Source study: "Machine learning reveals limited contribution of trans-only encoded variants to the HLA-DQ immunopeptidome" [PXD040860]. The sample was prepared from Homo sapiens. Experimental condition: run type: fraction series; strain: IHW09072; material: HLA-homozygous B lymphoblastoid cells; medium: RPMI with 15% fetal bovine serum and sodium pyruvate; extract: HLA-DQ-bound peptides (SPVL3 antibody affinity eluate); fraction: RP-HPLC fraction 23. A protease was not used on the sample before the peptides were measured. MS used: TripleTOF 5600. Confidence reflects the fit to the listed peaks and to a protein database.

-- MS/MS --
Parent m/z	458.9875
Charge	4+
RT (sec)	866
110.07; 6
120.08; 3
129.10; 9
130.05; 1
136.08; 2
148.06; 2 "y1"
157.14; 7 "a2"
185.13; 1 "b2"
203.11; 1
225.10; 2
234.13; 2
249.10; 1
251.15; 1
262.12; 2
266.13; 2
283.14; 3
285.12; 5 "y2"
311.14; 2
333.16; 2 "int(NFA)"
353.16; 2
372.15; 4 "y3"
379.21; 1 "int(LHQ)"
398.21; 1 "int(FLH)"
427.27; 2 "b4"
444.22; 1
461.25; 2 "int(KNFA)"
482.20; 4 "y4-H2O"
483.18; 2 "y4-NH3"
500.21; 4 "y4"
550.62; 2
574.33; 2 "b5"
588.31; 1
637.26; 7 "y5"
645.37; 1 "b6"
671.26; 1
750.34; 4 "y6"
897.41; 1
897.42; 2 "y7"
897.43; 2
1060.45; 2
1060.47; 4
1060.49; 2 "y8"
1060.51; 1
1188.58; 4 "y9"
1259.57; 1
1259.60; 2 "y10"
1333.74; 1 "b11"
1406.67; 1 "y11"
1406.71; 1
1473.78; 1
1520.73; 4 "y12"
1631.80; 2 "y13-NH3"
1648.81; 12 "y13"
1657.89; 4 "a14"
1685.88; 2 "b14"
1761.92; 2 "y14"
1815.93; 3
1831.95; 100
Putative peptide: ALKNFAKYFLHQSHE (confidence 0.99)
Modified residues: none
Elemental formula: C86H125N23O22
Theoretical neutral mass: 1831.9370 Da
Error: -8.7 ppm
Intensity explained: 35%
Cleavages seen: 14 of 14
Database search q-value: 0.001
Residues the ladder does not order: none